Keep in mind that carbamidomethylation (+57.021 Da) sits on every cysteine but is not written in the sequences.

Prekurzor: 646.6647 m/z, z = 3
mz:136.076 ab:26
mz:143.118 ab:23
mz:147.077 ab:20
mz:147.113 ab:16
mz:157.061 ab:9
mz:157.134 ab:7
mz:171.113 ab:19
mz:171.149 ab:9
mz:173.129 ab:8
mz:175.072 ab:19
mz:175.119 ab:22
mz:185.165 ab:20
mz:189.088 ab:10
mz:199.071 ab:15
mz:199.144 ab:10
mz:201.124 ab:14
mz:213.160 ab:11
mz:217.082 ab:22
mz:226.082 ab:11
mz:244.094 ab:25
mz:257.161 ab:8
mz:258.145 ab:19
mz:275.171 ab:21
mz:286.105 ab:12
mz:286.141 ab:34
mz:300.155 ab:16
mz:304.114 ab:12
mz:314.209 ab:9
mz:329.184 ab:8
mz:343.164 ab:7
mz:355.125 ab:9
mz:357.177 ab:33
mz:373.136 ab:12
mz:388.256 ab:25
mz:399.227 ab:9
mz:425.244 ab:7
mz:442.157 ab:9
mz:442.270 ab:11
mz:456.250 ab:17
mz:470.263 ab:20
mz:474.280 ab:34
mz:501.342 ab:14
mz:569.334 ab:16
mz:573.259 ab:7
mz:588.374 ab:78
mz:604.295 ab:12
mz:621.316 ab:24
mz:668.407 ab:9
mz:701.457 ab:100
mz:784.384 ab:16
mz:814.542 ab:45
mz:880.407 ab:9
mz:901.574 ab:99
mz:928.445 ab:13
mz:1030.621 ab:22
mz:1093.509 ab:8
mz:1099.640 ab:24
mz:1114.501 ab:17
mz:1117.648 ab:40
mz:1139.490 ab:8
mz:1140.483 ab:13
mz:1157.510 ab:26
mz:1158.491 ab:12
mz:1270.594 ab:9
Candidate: GLDALVVIGGDGSYM[Oxidation]GAK[Carbamyl]R, probability 90%
Modified residues: oxidation on M15 and carbamylation on K18
Chemical formula: C82H136N24O28S
Calculated mass: 1936.9677 Da
Precursor error: +2.4 ppm
Backbone bonds with an ion: 12 of 18
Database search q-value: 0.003
Species: Enterobacter cloacae
Precursor neutral mass: 1936.972 Da
Order not shown by the fragments: G1-L2, G9-D11, G12-S13, G16-K18
Explained peaks: 136.076 immonium Y, 143.118 a2, 171.113 b2, 175.119 y1, 258.145 a3, 286.141 b3, 300.155 int LDA, 329.184 a4, 343.164 int IGGD, 357.177 b4, 399.227 int DALV, 442.270 a5, 470.263 b5, 474.280 y4, 569.334 b6, 604.295 y5-NH3, 621.316 y5, 668.407 b7, 784.384 y6, 928.445 y8, 1093.509 y11-CH4SO, 1139.490 y11-H2O, 1140.483 y11-NH3, 1157.510 y11, 1270.594 y12

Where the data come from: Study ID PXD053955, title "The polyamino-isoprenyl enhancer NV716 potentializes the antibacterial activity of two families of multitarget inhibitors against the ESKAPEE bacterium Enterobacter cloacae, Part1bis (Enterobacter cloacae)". Sample from Enterobacter cloacae. Recorded for this sample: strain: ATCC 23355; material: cell lysate; extract: streptavidin enrichment of click-labelled proteins. The digest was prepared with trypsin. For these measurements the instrument was Q Exactive Plus. Multiply charged fragments may be listed at their singly charged m/z, since the data were charge-deconvoluted.